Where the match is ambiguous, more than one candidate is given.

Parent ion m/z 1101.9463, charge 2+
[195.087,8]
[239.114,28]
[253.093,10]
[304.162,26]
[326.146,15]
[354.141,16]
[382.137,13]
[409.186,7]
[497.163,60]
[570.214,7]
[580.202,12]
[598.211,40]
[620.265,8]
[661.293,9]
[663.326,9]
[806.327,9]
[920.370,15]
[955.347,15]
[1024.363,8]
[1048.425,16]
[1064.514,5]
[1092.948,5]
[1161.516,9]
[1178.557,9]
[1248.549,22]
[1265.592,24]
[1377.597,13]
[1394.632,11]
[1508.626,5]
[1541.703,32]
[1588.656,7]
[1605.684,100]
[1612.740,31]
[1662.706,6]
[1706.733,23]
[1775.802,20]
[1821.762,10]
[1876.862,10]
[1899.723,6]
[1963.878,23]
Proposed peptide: [+42.0106]-SDHDTPMESIQNGENSDER
Confidence: 0.99
Modifications: acetylation on the N-terminus
Monoisotopic mass: 2201.8767 Da
Error: +0.6 ppm
Intensity explained: 65%
Backbone bonds with an ion: 12 of 18
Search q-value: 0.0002
Protein match: Protein MLP1 (MLP1, Q02455)
Organism: Saccharomyces cerevisiae
Interpreted peaks: y2 (304.16); y5 (620.27); y7 (806.33); y8 (920.37); y9 (1048.43); y10 (1161.52); y11 (1248.55); y12 (1377.60); y13 (1508.63); y14 (1605.68); y15 (1706.73); y16 (1821.76); b3 (382.14); b4 (497.16); b5 (598.21); b8 (955.35); b17 (1899.72); y14-NH3 (1588.66); b5-H2O (580.20); b9-H2O (1024.36); a3 (354.14); a5 (570.21); p-H2O^2+ (1092.95); int DH (253.09)

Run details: The analysed material came from Saccharomyces cerevisiae. Sample conditions: material: affinity pull-down eluate. The sample was digested using trypsin. The instrument in this experiment was Orbitrap Fusion Lumos. The peak lists were processed by MaxQuant, which moves fragments of known charge to their 1+ m/z.